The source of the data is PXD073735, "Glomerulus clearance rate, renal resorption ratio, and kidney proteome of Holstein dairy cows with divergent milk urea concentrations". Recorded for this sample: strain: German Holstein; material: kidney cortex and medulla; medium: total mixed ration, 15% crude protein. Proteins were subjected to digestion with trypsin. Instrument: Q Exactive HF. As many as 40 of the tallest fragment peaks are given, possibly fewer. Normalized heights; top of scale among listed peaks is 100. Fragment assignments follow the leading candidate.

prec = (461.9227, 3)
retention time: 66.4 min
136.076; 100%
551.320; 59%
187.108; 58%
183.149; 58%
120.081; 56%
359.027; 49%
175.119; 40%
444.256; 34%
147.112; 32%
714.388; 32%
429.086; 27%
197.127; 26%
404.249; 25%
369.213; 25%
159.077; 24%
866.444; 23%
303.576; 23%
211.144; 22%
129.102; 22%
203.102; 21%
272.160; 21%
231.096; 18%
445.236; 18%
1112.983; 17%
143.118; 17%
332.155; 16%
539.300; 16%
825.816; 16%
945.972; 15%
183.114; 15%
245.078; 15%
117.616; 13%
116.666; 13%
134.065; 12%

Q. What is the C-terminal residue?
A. K (lysine).

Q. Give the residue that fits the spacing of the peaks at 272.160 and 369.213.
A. A gap of 97.053 fits proline (P), residue mass 97.053.

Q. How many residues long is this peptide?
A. Number of residues: 13.

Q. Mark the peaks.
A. 147.112 y(1) +K, 404.249 y(4) +SAV, 551.320 y(5) +F, 714.388 y(6) +Y, 159.077 b(2) +TG, 272.160 b(3) +L, 369.213 b(4) +P, 129.102 y(1)-H2O, 120.081 imm F, 136.076 imm Y

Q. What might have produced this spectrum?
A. TGLPLSTYFSAVK (confident, 99%)

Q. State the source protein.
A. Glycerol kinase (GK, Q0IID9), residues 141 to 153 (shared; other genes: 2).